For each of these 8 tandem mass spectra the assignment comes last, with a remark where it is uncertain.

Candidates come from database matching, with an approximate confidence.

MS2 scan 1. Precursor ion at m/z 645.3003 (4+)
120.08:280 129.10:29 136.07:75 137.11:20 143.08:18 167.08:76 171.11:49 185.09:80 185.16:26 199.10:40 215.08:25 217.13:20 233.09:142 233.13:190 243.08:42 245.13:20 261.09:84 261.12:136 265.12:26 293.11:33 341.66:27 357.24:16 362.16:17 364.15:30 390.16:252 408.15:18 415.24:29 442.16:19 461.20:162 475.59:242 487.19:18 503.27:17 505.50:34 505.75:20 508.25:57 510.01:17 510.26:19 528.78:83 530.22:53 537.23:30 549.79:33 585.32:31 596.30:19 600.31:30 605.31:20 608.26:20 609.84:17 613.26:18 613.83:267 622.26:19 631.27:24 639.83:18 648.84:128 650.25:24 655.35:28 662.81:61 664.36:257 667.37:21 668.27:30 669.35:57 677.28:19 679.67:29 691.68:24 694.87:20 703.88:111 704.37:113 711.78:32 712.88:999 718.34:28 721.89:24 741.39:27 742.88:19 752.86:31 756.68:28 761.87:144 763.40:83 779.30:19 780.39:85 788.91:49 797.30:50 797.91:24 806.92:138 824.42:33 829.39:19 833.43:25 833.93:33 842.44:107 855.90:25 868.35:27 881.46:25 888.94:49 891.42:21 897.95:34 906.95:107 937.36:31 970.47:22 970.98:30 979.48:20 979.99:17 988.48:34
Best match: EMFPYEASTPTGIS[Phospho]ASC[Carbamidomethyl]RRPIK [0.75]; else EMFPYEASTPTGISAS[Phospho]C[Carbamidomethyl]RRPIK [0.20]
Too few site-determining ions to place the modification firmly.
From protein: Lamina-associated polypeptide 2, isoforms beta/gamma (TMPO, P42167)
Protein's organism: Homo sapiens
Assignments (top candidate): y13-H3PO4(2+) 712.88 | imm. F 120.08 | y11-H3PO4(2+) 613.83 | y12-H3PO4(2+) 664.36 | int PYE 390.16 | int PY-CO 233.13 | int PYEA 461.20 | y13(2+) 761.87 | a2 233.09 | y15-H3PO4(2+) 806.92 | int PY 261.12 | y16-H3PO4(2+) 842.44 | y17-H3PO4(2+) 906.95 | b2 261.09 | y9-H3PO4(2+) 528.78 | y14-H3PO4(2+) 763.40 | imm. Y 136.07 | y11(2+) 662.81 | y13(3+) 508.25 | b6 797.30 | int GI 171.11 | b2-H2O 243.08 | int TP 199.10 | y18-H3PO4(2+) 988.48 | int YE 293.11 | y10-H3PO4(2+) 585.32 | y13-H2O(2+) 752.86 | b8-H2O 937.36 | int FPYE 537.23 | int YEA 364.15 | b5 668.27 | y1-H2O 129.10 | y6(2+) 415.24 | b7 868.35 | int YE-CO 265.12 | y15(2+) 855.90 | b5-H2O 650.25 | y16(2+) 891.42 | int FP 245.13 | int FP-CO 217.13 | b6-H2O 779.30 | b4-H2O 487.19 | b3 408.15 | y3 357.24

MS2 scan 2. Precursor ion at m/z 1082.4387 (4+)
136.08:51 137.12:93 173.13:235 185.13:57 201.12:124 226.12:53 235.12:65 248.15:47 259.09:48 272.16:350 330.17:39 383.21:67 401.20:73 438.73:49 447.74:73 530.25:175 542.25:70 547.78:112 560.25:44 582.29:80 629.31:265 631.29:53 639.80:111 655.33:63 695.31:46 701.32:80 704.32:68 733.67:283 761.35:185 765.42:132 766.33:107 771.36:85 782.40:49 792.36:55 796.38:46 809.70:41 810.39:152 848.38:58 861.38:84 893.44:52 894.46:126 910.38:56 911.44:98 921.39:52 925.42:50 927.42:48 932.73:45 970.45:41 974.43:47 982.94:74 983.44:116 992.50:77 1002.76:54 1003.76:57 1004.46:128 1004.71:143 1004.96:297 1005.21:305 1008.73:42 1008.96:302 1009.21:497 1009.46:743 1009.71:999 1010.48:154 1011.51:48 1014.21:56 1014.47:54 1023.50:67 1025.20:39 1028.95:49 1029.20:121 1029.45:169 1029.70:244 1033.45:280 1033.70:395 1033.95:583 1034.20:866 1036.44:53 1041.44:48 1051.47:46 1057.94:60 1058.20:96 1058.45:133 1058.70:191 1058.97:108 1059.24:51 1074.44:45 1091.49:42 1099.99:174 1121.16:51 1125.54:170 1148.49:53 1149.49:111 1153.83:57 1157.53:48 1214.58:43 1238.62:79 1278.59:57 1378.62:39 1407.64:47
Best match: SLEETLHTVDLS[Phospho]S[Phospho]DDDLPHDEEALEDS[Phospho]AEEK[Label:13C(6)15N(2)]VEESR[Label:13C(6)15N(4)] [0.99]
Formula: C155[13C]12H265N38[15N]6O83P3
Calculated mass: 4325.7306 Da
From protein: Caveolae-associated protein 2 (CAVIN2, O95810)
Protein's organism: Homo sapiens
Assignments: y2 272.16 | y5 629.31 | a2 173.13 | parent-H3PO4(4+) iso3 1058.70 | y4 530.25 | y19-H3PO4(2+) 1099.99 | b10 1125.54 | b7 810.39 | parent-H3PO4(4+) iso2 1058.45 | y6 765.42 | y7 894.46 | b2 201.12 | y17-H3PO4(2+) iso1 983.44 | y9(2+) 547.78 | y11-H3PO4(2+) 639.80 | y19(3+) 766.33 | b8 911.44 | parent-H3PO4(4+) iso1 1058.20 | y10-H3PO4(2+) 582.29 | b11 1238.62 | b9-H2O 992.50 | y17-H3PO4(2+) 982.94 | y3 401.20 | y7(2+) 447.74 | b5-H2O 542.25 | y12-H3PO4(2+) 704.32 | y8 1023.50 | y6(2+) 383.21 | b6-H2O 655.33 | parent-H3PO4(4+) 1057.94 | y1 185.13 | y11-H3PO4 1278.59 | y10(2+) 631.29 | b8-H2O 893.44 | y16-H3PO4(2+) 925.42 | y7-H2O(2+) 438.73 | a7 782.40 | y16(2+) 974.43 | y12-H3PO4 1407.64 | y14-H3PO4(2+) 796.38 | y18-H3PO4(2+) 1051.47 | b5 560.25 | b3 330.17

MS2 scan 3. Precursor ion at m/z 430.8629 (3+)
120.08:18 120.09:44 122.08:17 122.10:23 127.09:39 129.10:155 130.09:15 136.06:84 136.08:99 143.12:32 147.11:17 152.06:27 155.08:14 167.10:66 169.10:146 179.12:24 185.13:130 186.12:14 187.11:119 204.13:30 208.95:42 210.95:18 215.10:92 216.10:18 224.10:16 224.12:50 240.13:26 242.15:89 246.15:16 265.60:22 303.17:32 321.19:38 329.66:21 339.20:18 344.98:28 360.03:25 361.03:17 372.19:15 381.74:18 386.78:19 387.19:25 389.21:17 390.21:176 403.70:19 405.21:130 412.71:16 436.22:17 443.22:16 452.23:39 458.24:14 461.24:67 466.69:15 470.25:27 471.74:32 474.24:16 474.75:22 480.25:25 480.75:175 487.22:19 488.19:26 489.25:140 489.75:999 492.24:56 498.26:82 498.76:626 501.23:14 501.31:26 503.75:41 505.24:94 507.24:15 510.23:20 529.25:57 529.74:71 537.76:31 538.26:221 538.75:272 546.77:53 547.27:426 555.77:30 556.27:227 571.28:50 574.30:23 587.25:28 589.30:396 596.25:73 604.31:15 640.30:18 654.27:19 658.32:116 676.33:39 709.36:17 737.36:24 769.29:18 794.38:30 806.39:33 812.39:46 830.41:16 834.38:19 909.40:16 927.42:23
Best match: VDGPR[Label:13C(6)15N(4)]S[Phospho]PSYGR[Label:13C(6)15N(4)] [0.99]
Formula: C38[13C]12H80N9[15N]8O20P
Calculated mass: 1289.5669 Da
From protein: Serine/arginine-rich splicing factor 1 (SRSF1, Q07955)
Protein's organism: Homo sapiens
Assignments: y9-H3PO4(2+) 489.75 | y10-H3PO4(2+) 547.27 | y5 589.30 | y9(2+) 538.75 | y3 405.21 | y1 185.13 | a2 187.11 | y6-H3PO4 658.32 | imm. Y 136.08 | b2 215.10 | y2 242.15 | y10(2+) 596.25 | y9-H2O(2+) 529.74 | y8-H3PO4(2+) 461.24 | y4 492.24 | y5-H2O 571.28 | int GP-CO 127.09 | int GPR[Label:13C(6)15N(4)] 321.19 | y10-H2O(2+) 587.25 | int GPR[Label:13C(6)15N(4)]S[Phospho] 488.19 | y6-H3PO4(2+) 329.66 | y8(2+) 510.23 | b2 iso1 216.10 | int DGPR[Label:13C(6)15N(4)] 436.22 | y7-H3PO4(2+) 412.71 | y4-H2O 474.24 | b6-H3PO4 604.31 | y8-H2O(2+) 501.23 | int GP 155.08

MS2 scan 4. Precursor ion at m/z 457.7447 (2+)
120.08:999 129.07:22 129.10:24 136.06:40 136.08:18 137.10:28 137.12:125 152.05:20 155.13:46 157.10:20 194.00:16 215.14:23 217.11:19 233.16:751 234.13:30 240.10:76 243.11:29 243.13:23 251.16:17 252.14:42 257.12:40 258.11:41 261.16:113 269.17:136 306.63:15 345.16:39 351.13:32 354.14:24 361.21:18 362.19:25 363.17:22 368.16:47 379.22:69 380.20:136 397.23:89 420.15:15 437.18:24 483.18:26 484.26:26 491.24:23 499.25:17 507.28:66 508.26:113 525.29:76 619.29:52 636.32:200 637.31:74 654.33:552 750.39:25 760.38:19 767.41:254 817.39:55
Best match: FLEQQNK[Label:13C(6)15N(2)] [0.99]
Formula: C34[13C]6H63N9[15N]2O13
Calculated mass: 913.4749 Da
Assignments: imm. F 120.08 | a2 233.16 | y5 654.33 | y6 767.41 | y5-H2O 636.32 | y3-NH3 380.20 | y2 269.17 | y1-H2O 137.12 | y4-NH3 508.26 | b2 261.16 | y3 397.23 | y4 525.29 | int EQ-H2O 240.10 | y5-NH3 637.31 | y3-H2O 379.22 | y4-H2O 507.28 | y1 155.13 | y2-NH3 252.14 | int EQ 258.11 | int QQ 257.12 | int QN 243.11 | y6-NH3 750.39 | int LE-CO 215.14 | int LE 243.13 | y2-H2O 251.16 | int LEQQ 499.25

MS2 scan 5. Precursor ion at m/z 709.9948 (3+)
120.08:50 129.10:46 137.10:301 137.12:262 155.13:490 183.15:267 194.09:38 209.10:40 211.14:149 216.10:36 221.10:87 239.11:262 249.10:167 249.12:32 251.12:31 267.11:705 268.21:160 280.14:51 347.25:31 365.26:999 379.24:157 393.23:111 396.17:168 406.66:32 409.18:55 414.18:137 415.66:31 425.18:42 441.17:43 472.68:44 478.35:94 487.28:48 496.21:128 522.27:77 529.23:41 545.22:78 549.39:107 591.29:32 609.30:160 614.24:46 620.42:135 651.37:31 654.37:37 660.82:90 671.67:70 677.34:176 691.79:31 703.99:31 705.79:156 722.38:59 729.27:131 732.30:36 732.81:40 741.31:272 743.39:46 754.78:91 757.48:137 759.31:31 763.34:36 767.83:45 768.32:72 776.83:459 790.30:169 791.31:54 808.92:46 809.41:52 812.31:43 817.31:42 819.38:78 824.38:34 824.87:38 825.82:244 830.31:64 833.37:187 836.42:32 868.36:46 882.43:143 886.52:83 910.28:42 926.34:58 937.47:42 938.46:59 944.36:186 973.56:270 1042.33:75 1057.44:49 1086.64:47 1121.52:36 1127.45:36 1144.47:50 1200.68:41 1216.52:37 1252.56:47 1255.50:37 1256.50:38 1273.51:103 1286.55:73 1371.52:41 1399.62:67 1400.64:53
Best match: HEFMS[Phospho]DTNLSEHAAIPLK[Label:13C(6)15N(2)] [0.98]
Formula: C83[13C]6H139N22[15N]2O32PS
Calculated mass: 2126.9588 Da
From protein: Dedicator of cytokinesis protein 2 (DOCK2, Q92608)
Protein's organism: Homo sapiens
Assignments: y3 365.26 | b2 267.11 | y1 155.13 | b14-H3PO4(2+) 776.83 | b13-H3PO4(2+) 741.31 | y9 973.56 | int IP-CO 183.15 | y1-H2O 137.12 | a2 239.11 | b14(2+) 825.82 | b15-H3PO4(2+) 833.37 | b8-H3PO4 944.36 | parent-H3PO4(3+) 677.34 | b13(2+) 790.30 | b3-H2O 396.17 | b2-H2O 249.10 | y2 268.21 | y7(2+) 379.24 | b12-H3PO4(2+) 705.79 | int IP 211.14 | b3 414.18 | y7 757.48 | y6 620.42 | b6-H3PO4 729.27 | int HAAI 393.23 | y5 549.39 | b11-H3PO4 1273.51 | y4 478.35 | b12(2+) 754.78 | y8 886.52 | b4 545.22 | b8 1042.33 | b7-H3PO4 830.31 | int EHAA 409.18 | y15-H3PO4(2+) iso1 809.41 | int HAA 280.14 | imm. F 120.08 | b10-H3PO4 1144.47 | b9-H3PO4 1057.44 | y9(2+) 487.28 | y10 1086.64 | b5-H3PO4 614.24 | y14-H3PO4(2+) 743.39 | y15-H3PO4(2+) 808.92 | b8-H3PO4(2+) 472.68 | int SEHA 425.18 | b7-H2O 910.28 | b9-H3PO4(2+) 529.23 | y11 1200.68 | int HA 209.10 | int TN 216.10 | y12(2+) 651.37 | y3-H2O 347.25 | b7-H3PO4(2+) 415.66 | parent-H2O(3+) 703.99

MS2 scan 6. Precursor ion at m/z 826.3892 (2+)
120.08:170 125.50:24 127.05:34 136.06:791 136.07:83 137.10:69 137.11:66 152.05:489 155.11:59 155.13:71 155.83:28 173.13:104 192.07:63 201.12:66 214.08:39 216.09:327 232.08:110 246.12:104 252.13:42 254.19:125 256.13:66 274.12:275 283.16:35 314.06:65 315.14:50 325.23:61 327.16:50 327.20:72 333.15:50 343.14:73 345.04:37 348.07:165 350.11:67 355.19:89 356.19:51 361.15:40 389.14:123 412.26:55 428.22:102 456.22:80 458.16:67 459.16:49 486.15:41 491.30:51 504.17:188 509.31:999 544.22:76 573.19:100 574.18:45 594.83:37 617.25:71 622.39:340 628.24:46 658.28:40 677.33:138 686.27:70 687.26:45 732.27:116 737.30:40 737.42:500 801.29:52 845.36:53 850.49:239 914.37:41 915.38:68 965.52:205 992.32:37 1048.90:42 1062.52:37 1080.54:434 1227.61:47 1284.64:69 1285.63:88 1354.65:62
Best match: LSS[Phospho]GFDDIDLPSAVK[Label:13C(6)15N(2)] [0.98]
Formula: C63[13C]6H111N14[15N]2O28P
Calculated mass: 1650.7633 Da
From protein: Plakophilin-3 (PKP3, Q9Y446)
Protein's organism: Homo sapiens
Assignments: y5 509.31 | y7 737.42 | y10 1080.54 | y6 622.39 | y8 850.49 | y9 965.52 | imm. F 120.08 | y13-H3PO4(2+) 677.33 | y2 254.19 | a2 173.13 | int PSAV 355.19 | y12 iso1 1285.63 | y1 155.13 | y12 1284.64 | b3-H2O 350.11 | y1-H2O 137.11 | b2 201.12 | int PSA 256.13 | y3 325.23 | y4 412.26 | y5-H2O 491.30 | b4-H3PO4 327.16 | int DDID 459.16 | y11 1227.61 | y10-H2O 1062.52

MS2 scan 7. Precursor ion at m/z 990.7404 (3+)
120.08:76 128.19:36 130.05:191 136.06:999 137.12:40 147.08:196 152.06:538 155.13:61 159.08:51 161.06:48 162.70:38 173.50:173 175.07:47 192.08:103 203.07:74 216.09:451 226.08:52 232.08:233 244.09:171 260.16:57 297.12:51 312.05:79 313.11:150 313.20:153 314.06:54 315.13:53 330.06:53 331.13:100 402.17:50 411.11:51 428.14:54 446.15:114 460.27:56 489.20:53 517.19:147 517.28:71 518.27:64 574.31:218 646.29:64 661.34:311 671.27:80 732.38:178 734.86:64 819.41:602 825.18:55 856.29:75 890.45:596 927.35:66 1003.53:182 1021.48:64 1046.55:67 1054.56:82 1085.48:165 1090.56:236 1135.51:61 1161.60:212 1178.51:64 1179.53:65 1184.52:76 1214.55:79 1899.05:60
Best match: DSQDASAEQS[Phospho]DHDDEVASLASASGGFGTK[Label:13C(6)15N(2)] [0.60]; else DSQDAS[Phospho]AEQSDHDDEVASLASASGGFGTK[Label:13C(6)15N(2)] [0.40]
Too few site-determining ions to place the modification firmly.
From protein: Enhancer of mRNA-decapping protein 4 (EDC4, Q6P2E9)
Protein's organism: Homo sapiens
Assignments (top candidate): y9 819.41 | y10 890.45 | y7 661.34 | y12 1090.56 | y6 574.31 | y13 1161.60 | y11 1003.53 | y8 732.38 | int QD 244.09 | y3 313.20 | b3-H2O 313.11 | b5 517.19 | b4 446.15 | b3 331.13 | y2-NH3(2+) 120.08 | b2 203.07 | y1 155.13 | y4 460.27 | b4-H2O 428.14 | int QDA 315.13 | a5 489.20 | int AS 159.08 | int SQDA 402.17 | a2 175.07 | y1-H2O 137.12

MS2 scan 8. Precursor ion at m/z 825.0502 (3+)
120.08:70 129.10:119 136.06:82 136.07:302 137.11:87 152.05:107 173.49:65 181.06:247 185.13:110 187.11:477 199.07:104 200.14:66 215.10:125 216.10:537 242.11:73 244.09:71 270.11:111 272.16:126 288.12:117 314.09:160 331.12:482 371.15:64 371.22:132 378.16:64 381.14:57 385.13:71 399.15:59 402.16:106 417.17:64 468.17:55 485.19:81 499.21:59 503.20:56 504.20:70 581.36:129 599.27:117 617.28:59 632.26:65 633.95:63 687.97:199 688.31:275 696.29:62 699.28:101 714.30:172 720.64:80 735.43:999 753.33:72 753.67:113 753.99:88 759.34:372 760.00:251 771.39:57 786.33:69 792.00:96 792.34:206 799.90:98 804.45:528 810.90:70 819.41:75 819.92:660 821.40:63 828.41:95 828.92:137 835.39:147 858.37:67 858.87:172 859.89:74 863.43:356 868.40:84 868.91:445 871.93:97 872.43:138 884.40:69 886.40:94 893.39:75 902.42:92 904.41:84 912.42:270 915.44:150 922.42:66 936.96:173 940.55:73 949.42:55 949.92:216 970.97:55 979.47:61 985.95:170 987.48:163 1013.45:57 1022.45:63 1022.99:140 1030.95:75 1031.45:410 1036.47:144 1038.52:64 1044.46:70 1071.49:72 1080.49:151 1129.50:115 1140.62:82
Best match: SQDATFSPGSEQAEK[Label:13C(6)15N(2)]S[Phospho]PGPIVSR[Label:13C(6)15N(4)] [0.99]
Formula: C88[13C]12H160N23[15N]6O41P
Calculated mass: 2472.1289 Da
From protein: Zinc finger C3HC-type protein 1 (ZC3HC1, Q86WB0)
Protein's organism: Homo sapiens
Assignments: y7 735.43 | y16-H3PO4(2+) 819.92 | b2 216.10 | y8-H3PO4 804.45 | b3 331.12 | int VS 187.11 | y16(2+) 868.91 | y17-H3PO4(2+) 863.43 | y17(2+) 912.42 | y18-H3PO4(2+) 936.96 | y18(2+) 985.95 | y19-H3PO4(2+) 987.48 | b3-NH3 314.09 | y21-H3PO4(2+) 1080.49 | y19(2+) 1036.47 | y20-H3PO4(2+) 1022.99 | y3 371.22 | y5 581.36 | y2 272.16 | int DAT 288.12 | y21(2+) 1129.50 | y21(3+) iso1 753.67 | int DAT-H2O 270.11 | y1 185.13 | b4 402.16 | b2-NH3 199.07 | y8 902.42 | y21(3+) iso2 753.99 | y11-H3PO4 1140.62 | b5-H2O 485.19 | y16-H2O(2+) 859.89 | y9-H3PO4 940.55 | int SPG 242.11 | y21(3+) 753.33 | int QD 244.09 | b4-NH3 385.13 | imm. F 120.08 | y8-H2O 884.40 | b15(2+) 786.33 | b6-H2O 632.26 | int PGSE 371.15 | y9 1038.52 | int PGSEQ 499.21 | y15-H3PO4(2+) 771.39 | b5 503.20

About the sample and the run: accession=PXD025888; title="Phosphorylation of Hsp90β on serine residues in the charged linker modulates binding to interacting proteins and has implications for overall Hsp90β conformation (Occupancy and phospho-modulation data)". The material is from Homo sapiens. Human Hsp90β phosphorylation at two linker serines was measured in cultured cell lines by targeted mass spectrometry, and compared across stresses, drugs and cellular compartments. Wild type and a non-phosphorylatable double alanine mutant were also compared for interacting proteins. Source instrument: Orbitrap Fusion.